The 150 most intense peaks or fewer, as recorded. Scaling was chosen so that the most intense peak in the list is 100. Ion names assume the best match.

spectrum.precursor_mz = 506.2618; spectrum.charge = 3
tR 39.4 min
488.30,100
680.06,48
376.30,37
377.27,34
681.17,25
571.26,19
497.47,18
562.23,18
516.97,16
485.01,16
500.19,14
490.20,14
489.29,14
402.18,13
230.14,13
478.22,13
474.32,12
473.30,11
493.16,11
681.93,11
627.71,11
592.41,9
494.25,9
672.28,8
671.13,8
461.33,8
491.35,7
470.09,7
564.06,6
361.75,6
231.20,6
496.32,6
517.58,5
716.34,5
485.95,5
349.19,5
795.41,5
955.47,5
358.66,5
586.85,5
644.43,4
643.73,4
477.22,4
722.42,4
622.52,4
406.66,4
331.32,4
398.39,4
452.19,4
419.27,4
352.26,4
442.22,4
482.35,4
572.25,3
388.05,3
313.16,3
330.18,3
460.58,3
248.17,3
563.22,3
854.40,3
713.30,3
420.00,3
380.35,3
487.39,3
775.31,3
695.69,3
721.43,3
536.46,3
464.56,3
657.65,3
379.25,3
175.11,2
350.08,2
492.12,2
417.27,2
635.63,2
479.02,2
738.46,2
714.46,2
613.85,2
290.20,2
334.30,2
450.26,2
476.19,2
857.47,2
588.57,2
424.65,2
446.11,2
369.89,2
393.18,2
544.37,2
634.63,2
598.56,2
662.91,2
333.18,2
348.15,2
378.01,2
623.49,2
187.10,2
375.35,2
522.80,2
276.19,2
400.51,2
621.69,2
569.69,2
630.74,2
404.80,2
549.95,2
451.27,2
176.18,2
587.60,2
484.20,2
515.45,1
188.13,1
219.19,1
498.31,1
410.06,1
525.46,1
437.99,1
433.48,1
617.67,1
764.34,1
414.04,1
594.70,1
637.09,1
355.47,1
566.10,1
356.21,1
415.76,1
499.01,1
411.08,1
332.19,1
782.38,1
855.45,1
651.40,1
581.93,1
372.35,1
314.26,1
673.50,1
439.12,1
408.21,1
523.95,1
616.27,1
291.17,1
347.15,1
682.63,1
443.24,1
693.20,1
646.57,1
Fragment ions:
- y1, 376.30
- b6(2+), 478.22
- b7-18(2+), 497.47
- b3, 516.97
- y3, 562.23
- y3 M+1, 563.22
- b8(2+), 571.26
- b4, 680.06
- b4 M+1, 681.17
Putative peptide: (tmt)-VSTYDC(cam)GEK(tmt)
Est. probability: 95%
Next best: none in contention
Chemical formula: C59[13C]8H107N13[15N]2O22S | Precursor error: -0.6 ppm | Source protein: Molybdenum cofactor sulfurase (MOCOS, Q96EN8) | Taxon: Homo sapiens | Stretches of unproven order: V1-T3, D5-C6, G7-E8

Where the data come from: The sample derives from Homo sapiens. Conditions of this sample: fraction: 18. Enzyme: trypsin. How were the spectra acquired? On Orbitrap Fusion Lumos, using CID. Fragment masses are of low resolution, good to about 0.5 m/z.